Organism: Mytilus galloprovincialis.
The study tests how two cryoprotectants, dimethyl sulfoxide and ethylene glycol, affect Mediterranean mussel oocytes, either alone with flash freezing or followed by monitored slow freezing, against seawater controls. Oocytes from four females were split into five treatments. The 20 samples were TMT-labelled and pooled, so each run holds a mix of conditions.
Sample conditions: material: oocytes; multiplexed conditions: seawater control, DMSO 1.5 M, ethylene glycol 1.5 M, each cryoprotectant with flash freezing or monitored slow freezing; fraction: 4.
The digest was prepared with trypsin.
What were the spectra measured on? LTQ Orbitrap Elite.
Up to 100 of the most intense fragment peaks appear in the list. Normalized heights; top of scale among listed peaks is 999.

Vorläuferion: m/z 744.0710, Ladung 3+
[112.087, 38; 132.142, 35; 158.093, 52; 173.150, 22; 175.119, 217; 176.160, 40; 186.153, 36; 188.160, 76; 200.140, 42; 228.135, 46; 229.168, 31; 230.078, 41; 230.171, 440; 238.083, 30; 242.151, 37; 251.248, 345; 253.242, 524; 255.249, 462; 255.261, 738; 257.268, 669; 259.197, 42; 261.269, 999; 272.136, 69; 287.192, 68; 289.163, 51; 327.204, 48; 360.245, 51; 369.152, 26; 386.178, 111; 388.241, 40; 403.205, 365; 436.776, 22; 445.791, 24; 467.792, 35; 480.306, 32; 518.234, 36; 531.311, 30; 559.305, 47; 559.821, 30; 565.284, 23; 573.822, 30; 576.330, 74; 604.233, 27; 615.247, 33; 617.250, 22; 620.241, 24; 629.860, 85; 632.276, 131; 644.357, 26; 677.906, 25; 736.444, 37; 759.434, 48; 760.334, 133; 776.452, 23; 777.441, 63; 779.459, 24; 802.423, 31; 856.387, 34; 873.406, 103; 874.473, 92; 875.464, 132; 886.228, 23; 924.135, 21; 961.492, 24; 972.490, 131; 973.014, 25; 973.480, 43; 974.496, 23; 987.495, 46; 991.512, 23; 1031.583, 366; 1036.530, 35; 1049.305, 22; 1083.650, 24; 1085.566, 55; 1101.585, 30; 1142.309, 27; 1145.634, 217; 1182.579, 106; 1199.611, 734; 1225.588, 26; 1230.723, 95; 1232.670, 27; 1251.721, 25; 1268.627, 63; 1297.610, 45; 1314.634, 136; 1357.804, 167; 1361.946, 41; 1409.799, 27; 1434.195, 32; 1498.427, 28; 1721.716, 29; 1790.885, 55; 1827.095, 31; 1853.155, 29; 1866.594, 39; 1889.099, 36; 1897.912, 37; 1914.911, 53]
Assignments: y(10) (1199.611); whole tag (230.171); b(6) (1031.583); y(3) (403.205); b(7) (1145.634); y(1) (175.119); b(9) (1357.804); y(11) (1314.634); y(6) (760.334); y(5) (632.276); y(8) (972.490); y(3)-NH3 (386.178); y(10)-NH3 (1182.579); y(7) (873.406); b(8)^2 (629.860); y(2)-NH3 (272.136); b(1) (287.192); y(9) (1085.566); y(1)-NH3 (158.093); y(2) (289.163); a(2) (360.245); internal NIV (327.204); b(4) (559.305); y(11)-NH3 (1297.610); a(1) (259.197); b(2) (388.241); immonium R-NH3 (112.087); y(4) (518.234); y(7)-NH3 (856.387); y(5)-NH3 (615.247); a(4) (531.311); internal GNK(tmt)N(deam) (644.357)
Assignment: (tmt)-GTGNK(tmt)N(deam)NIVIQNDNNR - 0.99
Chemical formula: C86[13C]8H158N28[15N]2O32 | Mass error: +2.0 ppm | Intensity explained: 41% | Backbone bonds with an ion: 14 of 15 | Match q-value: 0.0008 | Neutral mass: 2229.191 Da | Stretches of unproven order: G3-N4